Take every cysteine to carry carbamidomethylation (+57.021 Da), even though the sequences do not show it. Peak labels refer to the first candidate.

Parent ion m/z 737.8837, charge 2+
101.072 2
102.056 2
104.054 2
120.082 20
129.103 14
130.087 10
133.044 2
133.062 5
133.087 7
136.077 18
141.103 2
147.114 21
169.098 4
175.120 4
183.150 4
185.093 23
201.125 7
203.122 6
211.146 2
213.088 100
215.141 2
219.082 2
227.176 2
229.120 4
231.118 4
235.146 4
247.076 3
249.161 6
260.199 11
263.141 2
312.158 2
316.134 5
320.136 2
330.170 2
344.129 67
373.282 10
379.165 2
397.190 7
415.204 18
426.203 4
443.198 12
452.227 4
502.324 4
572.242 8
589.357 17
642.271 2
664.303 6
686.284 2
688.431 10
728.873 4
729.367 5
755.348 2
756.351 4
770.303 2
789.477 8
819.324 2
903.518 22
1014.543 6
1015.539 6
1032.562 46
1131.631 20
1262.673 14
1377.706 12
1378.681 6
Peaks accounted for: 147.11 -> y1 +K, 260.20 -> y2 +I, 373.28 -> y3 +L, 502.32 -> y4 +E, 589.36 -> y5 +S, 688.43 -> y6 +V, 789.48 -> y7 +T, 903.52 -> y8 +N, 1032.56 -> y9 +Q(+0.98), 1131.63 -> y10 +V, 1262.67 -> y11 +M, 1377.71 -> y12 +D, 213.09 -> b2 +PD, 344.13 -> b3 +M, 443.20 -> b4 +V, 572.24 -> b5 +Q(+0.98), 686.28 -> b6 +N, 129.10 -> y1-18, 130.09 -> y1-17, 1014.54 -> y9-18, 1015.54 -> y9-17, 770.30 -> b7-17, 185.09 -> a2, 316.13 -> a3, 415.20 -> a4, 728.87 -> prec-18^2, 729.37 -> prec-17^2, 201.13 -> internal-TV, 203.12 -> internal-MV-28, 219.08 -> internal-DM-28, 227.18 -> internal-LI, 229.12 -> internal-VQ(+0.98), 231.12 -> internal-MV, 247.08 -> internal-DM, 312.16 -> internal-SEL-18, 330.17 -> internal-SEL, 102.06 -> immonium E, 104.05 -> immonium M
Proposed sequence: PDMVQ(+0.98)NTVSELIK
How sure: near certain, 99%
Molecular formula: C63H107N15O23S; Calculated monoisotopic mass: 1473.7385 Da; Intensity explained: 80%; Backbone bonds with an ion: 12 of 12; Source protein: 2,4-dienoyl-CoA reductase [(3E)-enoyl-CoA-producing], mitochondrial (DECR1, Q16698); Location: 121-133; Stretches of unproven order: none

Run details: Sampled organism(s): Homo sapiens. The sample: method: Q Exactive, LC-MS/MS. Fragmentation type: HCD.